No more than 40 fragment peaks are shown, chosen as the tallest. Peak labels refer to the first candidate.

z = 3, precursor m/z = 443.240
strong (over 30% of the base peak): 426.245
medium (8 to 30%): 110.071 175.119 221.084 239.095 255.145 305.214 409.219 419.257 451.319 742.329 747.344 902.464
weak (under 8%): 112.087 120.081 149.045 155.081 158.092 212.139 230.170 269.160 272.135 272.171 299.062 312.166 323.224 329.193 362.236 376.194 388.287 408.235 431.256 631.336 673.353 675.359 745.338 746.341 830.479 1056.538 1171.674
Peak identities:
y4+: 426.245
y1+: 175.119
y4-NH3+: 409.219
b6+: 902.464
intact tag: 305.214
b2+: 419.257
y2-NH3+: 255.145
internal DR: 272.135
y3-NH3+: 312.166
b8+: 1056.538
y1-NH3+: 158.092
b4+: 631.336
y2+: 272.171
y3+: 329.193
y4-H2O+: 408.235
b1+: 362.236
Imm-R-NH3: 112.087
internal GP: 155.081
Match: (+304.21)-GGPDRDPGPR
Confidence in the match: 99%
Not ruled out: none found
Explained intensity: 58%
Bonds covered: 7 of 9
Source protein: Period circadian protein homolog 1 (Per1, O35973)
Protein positions: 303-312
Neutral mass: 1326.698 Da

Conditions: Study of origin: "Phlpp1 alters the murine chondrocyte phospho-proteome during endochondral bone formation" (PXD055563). The origin of the sample is Mus musculus. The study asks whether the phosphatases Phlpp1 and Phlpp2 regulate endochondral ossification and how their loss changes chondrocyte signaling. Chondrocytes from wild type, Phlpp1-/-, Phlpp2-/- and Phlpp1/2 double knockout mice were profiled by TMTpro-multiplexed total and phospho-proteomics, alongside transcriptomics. Sample details: material: chondrocytes; extract: total protein (unenriched); fraction: 01. Peptides were generated by digestion with trypsin. MS instrument: Orbitrap Fusion Lumos.